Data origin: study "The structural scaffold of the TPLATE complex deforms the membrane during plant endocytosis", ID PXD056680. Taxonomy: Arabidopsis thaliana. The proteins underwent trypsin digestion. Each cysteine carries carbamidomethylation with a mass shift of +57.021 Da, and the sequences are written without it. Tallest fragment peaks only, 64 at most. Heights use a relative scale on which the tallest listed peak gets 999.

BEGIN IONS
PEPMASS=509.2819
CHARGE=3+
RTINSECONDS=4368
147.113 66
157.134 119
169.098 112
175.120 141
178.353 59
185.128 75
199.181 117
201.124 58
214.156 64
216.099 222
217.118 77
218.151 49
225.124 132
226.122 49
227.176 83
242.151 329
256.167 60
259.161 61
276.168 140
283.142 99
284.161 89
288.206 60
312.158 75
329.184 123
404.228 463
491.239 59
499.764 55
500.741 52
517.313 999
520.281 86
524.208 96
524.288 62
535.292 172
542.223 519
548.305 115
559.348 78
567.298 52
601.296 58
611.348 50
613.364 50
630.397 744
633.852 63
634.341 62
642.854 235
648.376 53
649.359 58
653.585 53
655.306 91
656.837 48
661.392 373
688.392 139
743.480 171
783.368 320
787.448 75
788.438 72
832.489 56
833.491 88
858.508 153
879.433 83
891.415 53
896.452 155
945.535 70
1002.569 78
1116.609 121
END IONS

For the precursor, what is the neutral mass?
1524.824 Da; that is (m/z − 1.00728) times 3.

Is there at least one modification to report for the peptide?
No, nothing to report.

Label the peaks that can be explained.
175.120 -> y1, 276.168 -> y2, 404.228 -> y3, 517.313 -> y4, 259.161 -> y4(2+), 630.397 -> y5, 743.480 -> y6, 858.508 -> y7, 945.535 -> y8, 1002.569 -> y9, 1116.609 -> y10, 642.854 -> y12(2+), 242.151 -> b2, 524.288 -> b5, 783.368 -> b8, 896.452 -> b9, 613.364 -> y5-17, 633.852 -> y12-18(2+), 634.341 -> y12-17(2+), 225.124 -> b2-17, 879.433 -> b9-17, 214.156 -> a2, 169.098 -> internal-PA, 199.181 -> internal-IL-28, 226.122 -> internal-QP, 227.176 -> internal-IL, 283.142 -> internal-PAN, 542.223 -> internal-PANGSD

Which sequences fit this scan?
LQPANGSDILLQTR
Probability: 0.99

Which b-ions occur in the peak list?
b2, b5, b8 and b9.